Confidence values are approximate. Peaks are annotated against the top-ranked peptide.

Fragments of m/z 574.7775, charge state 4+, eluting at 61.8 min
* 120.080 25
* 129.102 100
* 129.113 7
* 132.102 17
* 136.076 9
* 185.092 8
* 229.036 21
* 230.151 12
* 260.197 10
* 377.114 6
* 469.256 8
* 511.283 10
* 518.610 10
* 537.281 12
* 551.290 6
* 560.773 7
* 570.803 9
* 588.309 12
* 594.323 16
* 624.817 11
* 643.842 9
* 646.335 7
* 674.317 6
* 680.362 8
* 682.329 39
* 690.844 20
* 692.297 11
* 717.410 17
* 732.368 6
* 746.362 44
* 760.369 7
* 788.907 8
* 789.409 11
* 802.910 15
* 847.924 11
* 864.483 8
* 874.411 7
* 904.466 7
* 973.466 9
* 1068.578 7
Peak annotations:
y1 +L: 132.102
y6: 692.297
b10(2+): 624.817
b11(2+) +D: 682.329
b12(2+) +Q: 746.362
b13(2+) +L: 802.910
b9-H2O(2+): 551.290
int(SC(+57.02)E): 377.114
Imm-R: 129.113
Imm-Y: 136.076
Proposed peptide: KDRRYADLTEDQLPSC(+57.02)ESL [fairly confident]
Molecular formula: C95H154N28O36S; Monoisotopic mass: 2295.0801 Da; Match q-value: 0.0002; Protein match: Phosphoglycerate mutase 1 (PGAM1, P18669); Protein positions: 138-156; Observed mass: 2295.081 Da

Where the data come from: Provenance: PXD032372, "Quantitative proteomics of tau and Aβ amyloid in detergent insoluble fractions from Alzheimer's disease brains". Species: Homo sapiens. Recorded for this sample: material: frontal cortex; clinical group: Alzheimer's disease. The digest was prepared with Lys-N. Instrument used: Orbitrap Eclipse. Fragmentation used: HCD.